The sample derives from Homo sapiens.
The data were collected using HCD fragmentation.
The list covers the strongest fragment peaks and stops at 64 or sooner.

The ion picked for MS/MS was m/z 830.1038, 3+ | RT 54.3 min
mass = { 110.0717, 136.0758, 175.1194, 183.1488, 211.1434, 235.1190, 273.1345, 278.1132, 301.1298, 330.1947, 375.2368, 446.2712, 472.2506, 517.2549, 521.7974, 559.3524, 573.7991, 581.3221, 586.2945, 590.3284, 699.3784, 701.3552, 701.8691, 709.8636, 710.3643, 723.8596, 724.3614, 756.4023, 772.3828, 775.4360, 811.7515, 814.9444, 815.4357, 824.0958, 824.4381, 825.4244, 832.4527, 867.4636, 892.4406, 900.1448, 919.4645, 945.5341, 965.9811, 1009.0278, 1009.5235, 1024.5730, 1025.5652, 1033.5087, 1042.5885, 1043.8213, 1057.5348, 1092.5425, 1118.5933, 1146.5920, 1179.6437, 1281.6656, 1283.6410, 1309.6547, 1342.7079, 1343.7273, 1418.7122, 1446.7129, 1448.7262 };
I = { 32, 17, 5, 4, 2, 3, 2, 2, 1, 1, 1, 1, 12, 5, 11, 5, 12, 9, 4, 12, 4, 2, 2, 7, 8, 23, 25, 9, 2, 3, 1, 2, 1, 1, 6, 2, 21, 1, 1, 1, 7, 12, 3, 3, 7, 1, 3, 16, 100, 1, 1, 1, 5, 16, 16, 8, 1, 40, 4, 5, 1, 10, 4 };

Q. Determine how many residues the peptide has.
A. 22 residues.

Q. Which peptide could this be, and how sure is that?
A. RSLDNLGYNLYHPLGSELASIR, 0.99

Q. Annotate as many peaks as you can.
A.
ion	m/z
immonium H	110.07
immonium Y	136.08
y1+	175.12
int(PL-CO)	183.15
int(PL)	211.14
int(HP)	235.12
int(YH-CO)	273.13
int(YN)	278.11
int(YH)	301.13
y3+	375.24
y4+	446.27
b4+	472.25
b9++	517.25
y10++	521.80
y5+	559.35
b10++	573.80
y11-H2O++	581.32
b5+	586.29
y11++	590.33
b6+	699.38
b12++	723.86
b12++ 13C	724.36
b7+	756.40
b13++	772.38
y7+	775.44
y8-NH3+	815.44
parent-H2O+++	824.10
y8+	832.45
b16-NH3++	892.44
b8+	919.46
y9+	945.53
y18++	1009.03
y18++ 13C	1009.52
y10-H2O+	1024.57
y10-NH3+	1025.57
b9+	1033.51
y10+	1042.59
b19++	1057.53
b20-NH3++	1092.54
a10+	1118.59
b10+	1146.59
y11+	1179.64
a11+	1281.67
b11+	1309.65
y12+	1342.71
a12+	1418.71
b12+	1446.71

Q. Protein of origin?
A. Plasmalemma vesicle-associated protein (PLVAP, Q9BX97), residues 248 to 269.

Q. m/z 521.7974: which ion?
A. mz=521.7974; ion=y10++; description=the last 10 residues (PLGSELASIR), charge 2+